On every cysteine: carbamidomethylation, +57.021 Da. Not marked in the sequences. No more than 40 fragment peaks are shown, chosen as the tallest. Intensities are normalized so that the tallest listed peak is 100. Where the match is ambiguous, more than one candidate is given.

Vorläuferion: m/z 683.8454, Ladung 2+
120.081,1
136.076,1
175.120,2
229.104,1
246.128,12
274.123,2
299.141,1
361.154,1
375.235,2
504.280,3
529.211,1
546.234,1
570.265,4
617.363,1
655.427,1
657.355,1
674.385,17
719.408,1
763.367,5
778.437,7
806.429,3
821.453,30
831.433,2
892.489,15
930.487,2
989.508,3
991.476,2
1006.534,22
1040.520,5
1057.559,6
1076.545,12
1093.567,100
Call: CISNAFGLELSR
Confidence: very strong, 99%
Could also be: none found
PTMs: only the fixed ones; Chemical formula: C58H95N17O19S; Calculated mass: 1365.6711 Da; Error: +3.8 ppm; Backbone bonds with an ion: 9 of 11; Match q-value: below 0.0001; Source protein: DnaK family protein (BN1205_070540, B9QLT2); Species: Toxoplasma gondii; Neutral mass: 1365.676 Da
Identified fragments:
120.081,1 immonium F
136.076,1 none
175.120,2 y1
229.104,1 none
246.128,12 a2
274.123,2 b2
299.141,1 none
361.154,1 b3
375.235,2 y3
504.280,3 y4
529.211,1 b5-NH3
546.234,1 b5
570.265,4 none
617.363,1 y5
655.427,1 none
657.355,1 y6-NH3
674.385,17 y6
719.408,1 none
763.367,5 none
778.437,7 none
806.429,3 none
821.453,30 y7
831.433,2 none
892.489,15 y8
930.487,2 none
989.508,3 y9-NH3
991.476,2 none
1006.534,22 y9
1040.520,5 none
1057.559,6 none
1076.545,12 y10-NH3
1093.567,100 y10

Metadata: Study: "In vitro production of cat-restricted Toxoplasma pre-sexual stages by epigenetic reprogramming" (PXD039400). The study covers Homo sapiens and Toxoplasma gondii RH. Enzyme: trypsin. Mass spectrometer: Q Exactive HF.